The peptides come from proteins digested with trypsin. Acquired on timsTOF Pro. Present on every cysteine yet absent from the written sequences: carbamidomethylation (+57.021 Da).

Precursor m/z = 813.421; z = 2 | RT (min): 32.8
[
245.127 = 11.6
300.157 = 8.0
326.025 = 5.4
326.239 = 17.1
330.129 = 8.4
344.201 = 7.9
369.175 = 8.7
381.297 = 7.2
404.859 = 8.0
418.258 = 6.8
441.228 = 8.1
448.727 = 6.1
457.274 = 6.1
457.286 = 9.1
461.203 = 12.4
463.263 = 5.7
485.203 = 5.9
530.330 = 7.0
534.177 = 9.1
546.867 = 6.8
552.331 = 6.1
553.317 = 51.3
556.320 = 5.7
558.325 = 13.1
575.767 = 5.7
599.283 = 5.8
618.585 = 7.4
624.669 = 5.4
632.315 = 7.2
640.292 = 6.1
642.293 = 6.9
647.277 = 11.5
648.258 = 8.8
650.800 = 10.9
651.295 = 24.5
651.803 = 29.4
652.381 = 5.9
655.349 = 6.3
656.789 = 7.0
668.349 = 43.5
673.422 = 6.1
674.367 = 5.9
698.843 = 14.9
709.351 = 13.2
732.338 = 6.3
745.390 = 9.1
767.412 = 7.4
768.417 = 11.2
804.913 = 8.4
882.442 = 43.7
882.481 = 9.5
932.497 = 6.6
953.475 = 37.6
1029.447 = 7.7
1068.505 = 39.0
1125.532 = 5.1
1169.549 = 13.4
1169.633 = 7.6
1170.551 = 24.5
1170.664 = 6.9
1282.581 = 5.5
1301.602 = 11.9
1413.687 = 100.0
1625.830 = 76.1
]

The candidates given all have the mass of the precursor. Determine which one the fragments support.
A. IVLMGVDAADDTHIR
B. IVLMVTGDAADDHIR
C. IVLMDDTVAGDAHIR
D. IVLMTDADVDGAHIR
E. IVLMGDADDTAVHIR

Choice D (IVLMTDADVDGAHIR).

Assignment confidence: firm, 99%
Identified fragments: [(326.239, "b3"), (330.129, "int. DVD"), (344.201, "int. VLM"), (457.286, "b4"), (461.203, "int. LMTD"), (553.317, "y5"), (558.325, "b5"), (642.293, "y12-NH3++"), (650.800, "y12++"), (655.349, "b6-H2O"), (668.349, "y6"), (767.412, "y7"), (804.913, "precursor-NH3++"), (882.442, "y8"), (953.475, "y9"), (1068.505, "y10"), (1169.549, "y11"), (1282.581, "y12-H2O"), (1413.687, "y13"), (1625.830, "precursor")]